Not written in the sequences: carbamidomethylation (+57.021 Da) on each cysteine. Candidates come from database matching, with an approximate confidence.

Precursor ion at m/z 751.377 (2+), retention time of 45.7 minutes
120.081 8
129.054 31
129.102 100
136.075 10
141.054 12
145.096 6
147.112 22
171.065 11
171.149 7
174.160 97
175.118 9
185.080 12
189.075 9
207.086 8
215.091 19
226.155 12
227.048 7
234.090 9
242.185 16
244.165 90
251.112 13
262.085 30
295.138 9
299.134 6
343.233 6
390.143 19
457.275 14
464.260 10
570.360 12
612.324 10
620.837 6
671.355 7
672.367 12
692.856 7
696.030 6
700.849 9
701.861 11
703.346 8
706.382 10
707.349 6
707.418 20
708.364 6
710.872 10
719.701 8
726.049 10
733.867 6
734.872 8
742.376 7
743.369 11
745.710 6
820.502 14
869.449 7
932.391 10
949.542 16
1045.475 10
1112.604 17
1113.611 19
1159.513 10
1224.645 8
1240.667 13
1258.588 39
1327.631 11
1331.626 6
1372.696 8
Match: TCQYELHINVPK, confident, 99%
Calculated mass: 1500.7395 Da; Matched intensity: 54%; Organism: Candida albicans; Residues the ladder does not order: none
Fragment matches:
147.11	y1
244.17	y2
343.23	y3
457.28	y4
570.36	y5
707.42	y6
820.50	y7
949.54	y8
1112.60	y9
1240.67	y10
620.84	y10²⁺
700.85	y11²⁺
262.09	b2
390.14	b3
932.39	b7
1045.48	b8
1159.51	b9
1258.59	b10
129.10	y1-H2O
226.16	y2-H2O
612.32	y10-NH3²⁺
234.09	a2
742.38	precursor-H2O²⁺
464.26	int. HINV
136.08	Y immonium
1113.61	y9+i

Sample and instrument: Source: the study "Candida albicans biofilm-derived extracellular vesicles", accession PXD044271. The biological material was derived from Candida albicans. Experimental condition: strain: SC5314; material: biofilm-derived extracellular vesicles; medium: RPMI 1640 with HEPES; time: 48 h biofilm growth. Peptides were produced with trypsin as the protease. Spectra from Q Exactive HF.